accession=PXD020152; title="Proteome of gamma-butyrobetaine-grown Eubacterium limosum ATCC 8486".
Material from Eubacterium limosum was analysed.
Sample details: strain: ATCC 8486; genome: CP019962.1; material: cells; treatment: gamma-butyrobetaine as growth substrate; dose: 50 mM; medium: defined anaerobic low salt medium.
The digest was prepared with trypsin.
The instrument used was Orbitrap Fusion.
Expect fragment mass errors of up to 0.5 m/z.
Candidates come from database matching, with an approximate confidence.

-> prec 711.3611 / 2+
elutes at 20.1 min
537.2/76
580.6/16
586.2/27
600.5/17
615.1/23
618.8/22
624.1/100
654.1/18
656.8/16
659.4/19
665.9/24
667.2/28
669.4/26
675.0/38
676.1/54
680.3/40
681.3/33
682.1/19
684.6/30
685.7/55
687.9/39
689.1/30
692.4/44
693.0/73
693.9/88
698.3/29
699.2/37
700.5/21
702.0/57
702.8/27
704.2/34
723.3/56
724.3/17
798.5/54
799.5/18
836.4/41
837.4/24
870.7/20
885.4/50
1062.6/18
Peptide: MDILLLVSDC[+57.0215]SR
Conf.: 90%
Calculated monoisotopic mass: 1420.7054 Da
Error: +1.6 ppm
Bonds covered: 5 of 11
Order not shown by the fragments: M1-I3, D9-R12
Matched peaks:
m/z 537.2: y4
m/z 624.1: y5
m/z 723.3: y6
m/z 836.4: y7
m/z 1062.6: y9
m/z 586.2: b5
m/z 699.2: b6
m/z 798.5: b7
m/z 885.4: b8
m/z 724.3: y6+i
m/z 799.5: b7+i
m/z 837.4: y7+i